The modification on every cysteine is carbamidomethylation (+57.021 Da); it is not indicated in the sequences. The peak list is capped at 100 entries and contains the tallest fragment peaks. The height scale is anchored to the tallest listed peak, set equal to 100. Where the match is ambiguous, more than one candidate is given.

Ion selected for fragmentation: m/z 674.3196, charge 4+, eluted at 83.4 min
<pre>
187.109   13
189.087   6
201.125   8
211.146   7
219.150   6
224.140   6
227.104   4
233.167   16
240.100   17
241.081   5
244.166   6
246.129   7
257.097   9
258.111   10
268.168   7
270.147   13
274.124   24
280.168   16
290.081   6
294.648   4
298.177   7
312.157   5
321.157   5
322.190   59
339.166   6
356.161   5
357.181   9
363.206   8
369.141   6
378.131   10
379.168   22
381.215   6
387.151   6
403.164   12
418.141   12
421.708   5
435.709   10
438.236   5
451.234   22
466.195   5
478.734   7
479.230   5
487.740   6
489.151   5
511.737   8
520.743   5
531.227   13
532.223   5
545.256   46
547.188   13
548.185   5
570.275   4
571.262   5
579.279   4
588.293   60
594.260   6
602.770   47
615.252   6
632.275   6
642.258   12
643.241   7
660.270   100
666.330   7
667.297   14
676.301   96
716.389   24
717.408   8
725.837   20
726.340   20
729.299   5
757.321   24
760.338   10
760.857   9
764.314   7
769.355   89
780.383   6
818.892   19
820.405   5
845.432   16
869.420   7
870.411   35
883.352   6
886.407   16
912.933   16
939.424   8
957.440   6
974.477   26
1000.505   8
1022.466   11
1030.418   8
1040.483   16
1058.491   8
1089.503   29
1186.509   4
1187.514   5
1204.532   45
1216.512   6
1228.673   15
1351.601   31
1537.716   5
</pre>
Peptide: LCEQEPLSTVSVFN(deam)DEEKHEFR
Reliability: 0.99
Formula: C116H176N30O42S; Calculated monoisotopic mass: 2693.2279 Da; Matched intensity: 78%; Neutral mass: 2693.249 Da; Order not fixed by the main ion series: L1-C2, F21-R22
Assigned peaks: 322.19 -> y2; 451.23 -> y3; 588.29 -> y4; 294.65 -> y4^2; 716.39 -> y5; 845.43 -> y6; 974.48 -> y7; 487.74 -> y7^2; 1089.50 -> y8; 545.26 -> y8^2; 1204.53 -> y9; 602.77 -> y9^2; 1351.60 -> y10; 676.30 -> y10^2; 725.84 -> y11^2; 1537.72 -> y12; 769.36 -> y12^2; 818.89 -> y13^2; 869.42 -> y14^2; 912.93 -> y15^2; 274.12 -> b2; 403.16 -> b3; 531.23 -> b4; 660.27 -> b5; 757.32 -> b6; 870.41 -> b7; 957.44 -> b8; 1058.49 -> b9; 571.26 -> y4-NH3; 478.73 -> y7-H2O^2; 479.23 -> y7-NH3^2; 1187.51 -> y9-NH3; 594.26 -> y9-NH3^2; 667.30 -> y10-H2O^2; 642.26 -> b5-H2O; 643.24 -> b5-NH3; 939.42 -> b8-H2O; 1040.48 -> b9-H2O; 246.13 -> a2; 632.28 -> a5; 187.11 -> int. VS; 189.09 -> int. ST; 201.13 -> int. LS; 211.15 -> int. PL; 227.10 -> int. EP; 240.10 -> int. EQ-H2O; 258.11 -> int. EQ; 280.17 -> int. PLS-H2O; 290.08 -> int. CE; 298.18 -> int. PLS; 369.14 -> int. EQE-H2O; 378.13 -> int. FN(deam)D; 387.15 -> int. EQE; 418.14 -> int. CEQ; 489.15 -> int. N(deam)DEE; 547.19 -> int. CEQE; 726.34 -> y11^2 M+1

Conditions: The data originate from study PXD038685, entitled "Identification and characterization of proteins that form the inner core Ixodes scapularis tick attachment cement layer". Species in the dataset: Ixodes scapularis and Oryctolagus cuniculus. Conditions of this sample: extract: urea protein extract, trypsin digest. Protease: trypsin. Run on Q Exactive HF.